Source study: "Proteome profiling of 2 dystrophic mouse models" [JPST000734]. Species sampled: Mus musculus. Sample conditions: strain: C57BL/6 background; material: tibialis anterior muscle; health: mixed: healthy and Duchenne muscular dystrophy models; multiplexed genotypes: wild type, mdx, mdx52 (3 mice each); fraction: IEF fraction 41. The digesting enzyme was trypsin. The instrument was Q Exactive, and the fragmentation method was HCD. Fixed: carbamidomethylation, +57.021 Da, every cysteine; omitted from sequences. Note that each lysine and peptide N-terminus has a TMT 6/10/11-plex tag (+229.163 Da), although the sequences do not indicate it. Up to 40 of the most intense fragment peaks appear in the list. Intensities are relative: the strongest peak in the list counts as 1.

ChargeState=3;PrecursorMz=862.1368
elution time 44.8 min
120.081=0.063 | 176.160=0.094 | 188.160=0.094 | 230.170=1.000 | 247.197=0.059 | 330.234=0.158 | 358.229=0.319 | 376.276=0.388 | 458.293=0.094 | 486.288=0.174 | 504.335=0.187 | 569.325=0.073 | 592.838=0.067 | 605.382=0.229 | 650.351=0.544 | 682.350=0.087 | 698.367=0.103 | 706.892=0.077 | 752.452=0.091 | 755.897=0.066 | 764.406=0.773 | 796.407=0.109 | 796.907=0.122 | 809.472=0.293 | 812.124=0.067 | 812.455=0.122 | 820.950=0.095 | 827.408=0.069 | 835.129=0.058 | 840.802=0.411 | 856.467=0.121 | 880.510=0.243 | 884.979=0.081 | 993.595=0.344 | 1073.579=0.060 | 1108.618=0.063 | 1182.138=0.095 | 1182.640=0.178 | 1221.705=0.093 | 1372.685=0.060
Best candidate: QQM(+15.99)EEKDLDIAGFTQK (0.99)
Mods: oxidation on M3
Molecular formula: C104[13C]12H189N24[15N]3O36S
Calculated monoisotopic mass: 2583.3823 Da
Explained intensity: 65%
From protein: Unconventional myosin-XVIIIa (Myo18a, Q9JMH9)
Position in protein: 1496-1511
Species: Mus musculus
Neutral mass: 2583.389 Da
Residues whose order the peaks leave open: M3-D7
Peak assignments: Imm-F at 120.081 | cleaved tag at 230.170 | a1 at 330.234 | b1 at 358.229 | y1 at 376.276 | a2 at 458.293 | b2 at 486.288 | y2 at 504.335 | b3-CH4SO at 569.325 | y3 at 605.382 | b7(2+) at 682.350 | b4-CH4SO at 698.367 | y4 at 752.452 | b9(2+) at 796.407 | b9(2+) 13C at 796.907 | y5 at 809.472 | b5-CH4SO at 827.408 | prec-CH4SO(3+) at 840.802 | prec-NH3(3+) at 856.467 | y6 at 880.510 | y7 at 993.595 | y8 at 1108.618 | y9 at 1221.705